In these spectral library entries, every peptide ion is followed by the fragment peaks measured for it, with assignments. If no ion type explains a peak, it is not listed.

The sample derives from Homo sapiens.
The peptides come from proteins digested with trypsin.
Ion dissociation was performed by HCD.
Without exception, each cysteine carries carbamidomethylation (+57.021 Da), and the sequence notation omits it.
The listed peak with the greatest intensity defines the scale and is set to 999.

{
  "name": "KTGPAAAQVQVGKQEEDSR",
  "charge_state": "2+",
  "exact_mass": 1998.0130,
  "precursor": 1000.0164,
  "peaks": [[175.119,71,"y1"],[240.134,19,"internal PAA"],[256.129,16,"internal TGP"],[262.151,999,"y2"],[297.155,41,"internal GPAA"],[327.166,37,"internal TGPA"],[377.178,96,"y3"],[437.251,26,"b5-H2O"],[455.262,61,"b5"],[498.304,30,"a6"],[506.221,105,"y4"],[508.288,39,"b6-H2O"],[526.298,173,"b6"],[569.341,20,"a7"],[579.325,34,"b7-H2O"],[597.336,155,"b7"],[635.263,80,"y5"],[707.384,22,"b8-H2O"],[708.368,28,"b8-NH3"],[725.394,133,"b8"],[737.366,21,"y13^2"],[746.300,23,"y6-NH3"],[763.322,136,"y6"],[772.888,19,"y14^2"],[773.390,21,"y14^2 13C"],[796.470,31,"a9"],[806.456,24,"b9-H2O"],[824.464,202,"b9"],[856.933,186,"y16^2"],[876.933,31,"y17-NH3^2"],[885.443,598,"y17^2"],[891.417,69,"y7"],[926.962,42,"y18-H2O^2"],[927.463,55,"y18-H2O^2 13C"],[935.967,433,"y18^2"],[948.439,421,"y8"],[952.524,101,"b10"],[991.011,404,"precursor-H2O^2"],[991.507,804,"precursor-NH3^2"],[1023.593,19,"a11"],[1033.585,18,"b11-H2O"],[1034.564,23,"b11-NH3"],[1047.506,187,"y9"],[1051.589,191,"b11"],[1108.611,31,"b12"],[1157.555,27,"y10-H2O"],[1158.541,59,"y10-NH3"],[1175.566,307,"y10"],[1236.708,85,"b13"],[1274.634,235,"y11"],[1346.752,17,"b14-H2O"],[1364.768,25,"b14"],[1385.667,34,"y12-NH3"],[1402.694,203,"y12"],[1473.729,275,"y13"],[1493.811,41,"b15"],[1544.766,113,"y14"],[1615.801,25,"y15"],[1622.848,44,"b16"],[1712.852,25,"y16"],[1720.851,23,"b17-NH3"],[1737.877,328,"b17"],[1769.884,33,"y17"],[1824.903,18,"b18"],[1870.938,18,"y18"]]
}
How sure: confident, 99%

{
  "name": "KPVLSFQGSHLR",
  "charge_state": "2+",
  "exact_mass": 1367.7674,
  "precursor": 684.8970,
  "peaks": [[110.073,18,"H immonium"],[120.082,26,"F immonium"],[169.135,288,"internal PV-CO"],[175.120,224,"y1"],[197.130,297,"internal PV"],[208.146,45,"b2-H2O"],[209.131,124,"b2-NH3"],[226.158,178,"b2"],[288.205,87,"y2"],[307.215,455,"b3-H2O"],[310.215,172,"internal PVL"],[325.225,131,"b3"],[395.205,23,"internal GSHL"],[397.245,27,"internal PVLS"],[420.302,49,"b4-H2O"],[425.265,41,"y3"],[507.338,25,"b5-H2O"],[512.298,43,"y4"],[522.783,76,"y9^2"],[525.341,29,"b5"],[569.321,310,"y5"],[572.323,30,"y10^2"],[612.336,25,"y11-NH3^2"],[620.850,202,"y11^2"],[675.891,321,"precursor-H2O^2"],[676.391,371,"precursor-NH3^2"],[680.361,85,"y6-NH3"],[697.381,289,"y6"],[844.451,257,"y7"],[913.476,30,"y8-H2O"],[931.482,999,"y8"],[1027.551,40,"y9-NH3"],[1044.568,878,"y9"],[1143.637,362,"y10"],[1240.696,430,"y11"]]
}
How sure: confident, 99%

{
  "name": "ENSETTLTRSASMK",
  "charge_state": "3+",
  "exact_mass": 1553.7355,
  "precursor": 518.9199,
  "peaks": [[102.055,191,"a1"],[104.053,112,"M immonium"],[129.102,539,"y1-H2O"],[130.086,367,"y1-NH3"],[147.113,495,"y1"],[175.107,39,"internal TT-CO"],[185.092,85,"internal TT-H2O"],[189.087,164,"internal SE-CO"],[199.071,202,"internal SE-H2O"],[203.103,51,"internal TT"],[216.097,42,"a2"],[217.082,264,"internal SE"],[226.082,346,"b2-H2O"],[227.066,50,"b2-NH3"],[244.093,68,"b2"],[278.154,107,"y2"],[313.115,195,"b3-H2O"],[340.180,52,"y6^2"],[365.184,60,"y3"],[390.706,174,"y7^2"],[447.248,291,"y8^2"],[497.771,510,"y9^2"],[523.252,45,"y5"],[539.289,100,"y10-H2O^2"],[548.295,999,"y10^2"],[603.812,187,"y11-H2O^2"],[612.817,241,"y11^2"],[647.328,87,"y12-H2O^2"],[647.829,96,"y12-H2O^2 13C"],[656.334,395,"y12^2"],[713.357,51,"y13^2"],[780.404,104,"y7"],[893.487,106,"y8"],[994.534,51,"y9"]]
}
How sure: confident, 99%

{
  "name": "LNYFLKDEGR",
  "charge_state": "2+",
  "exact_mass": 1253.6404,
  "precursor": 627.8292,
  "peaks": [[136.076,133,"Y immonium"],[175.118,103,"y1"],[211.109,124,"b2-NH3"],[228.135,796,"b2"],[232.141,999,"y2"],[311.143,115,"internal YF"],[361.183,965,"y3"],[391.200,592,"b3"],[476.212,666,"y4"],[538.266,130,"b4"],[604.309,607,"y5"],[717.392,854,"y6"],[864.462,665,"y7"],[1027.528,179,"y8"]]
}
How sure: confident, 99%